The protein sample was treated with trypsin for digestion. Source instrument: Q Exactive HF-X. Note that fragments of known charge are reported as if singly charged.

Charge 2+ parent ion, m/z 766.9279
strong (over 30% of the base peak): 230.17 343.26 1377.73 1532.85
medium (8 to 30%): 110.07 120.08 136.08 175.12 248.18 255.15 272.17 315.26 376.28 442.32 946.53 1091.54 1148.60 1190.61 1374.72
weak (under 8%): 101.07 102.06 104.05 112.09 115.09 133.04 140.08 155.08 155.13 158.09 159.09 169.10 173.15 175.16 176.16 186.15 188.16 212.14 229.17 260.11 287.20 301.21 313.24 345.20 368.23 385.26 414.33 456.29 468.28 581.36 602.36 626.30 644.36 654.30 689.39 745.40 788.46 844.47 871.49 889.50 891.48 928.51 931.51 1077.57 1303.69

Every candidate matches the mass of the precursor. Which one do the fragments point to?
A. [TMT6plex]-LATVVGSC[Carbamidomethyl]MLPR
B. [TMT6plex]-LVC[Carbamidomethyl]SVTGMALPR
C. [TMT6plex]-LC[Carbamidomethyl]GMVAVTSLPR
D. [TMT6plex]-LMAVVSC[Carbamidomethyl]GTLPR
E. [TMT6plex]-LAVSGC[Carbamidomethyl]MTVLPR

Answer: B
b and y ions matched to peaks: 6 for A, 19 for B, 6 for C, 6 for D and 6 for E.

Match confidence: near certain, 99%
Explained peaks:
- 104.05: M immonium
- 112.09: R-NH3 immonium
- 133.04: C(cam) immonium
- 158.09: y1-NH3+
- 175.12: y1+
- 230.17: tag ion
- 255.15: y2-NH3+
- 260.11: int(VC[Carbamidomethyl])
- 272.17: y2+
- 315.26: a1+
- 343.26: b1+
- 368.23: y3-NH3+
- 385.26: y3+
- 414.33: a2+
- 442.32: b2+
- 456.29: y4+
- 602.36: b3+
- 644.36: y6+
- 689.39: b4+
- 745.40: y7+
- 788.46: b5+
- 844.47: y8+
- 871.49: b6-H2O+
- 889.50: b6+
- 928.51: b7-H2O+
- 931.51: y9+
- 946.53: b7+
- 1077.57: b8+
- 1091.54: y10+
- 1148.60: b9+
- 1190.61: y11+
- 1532.85: precursor+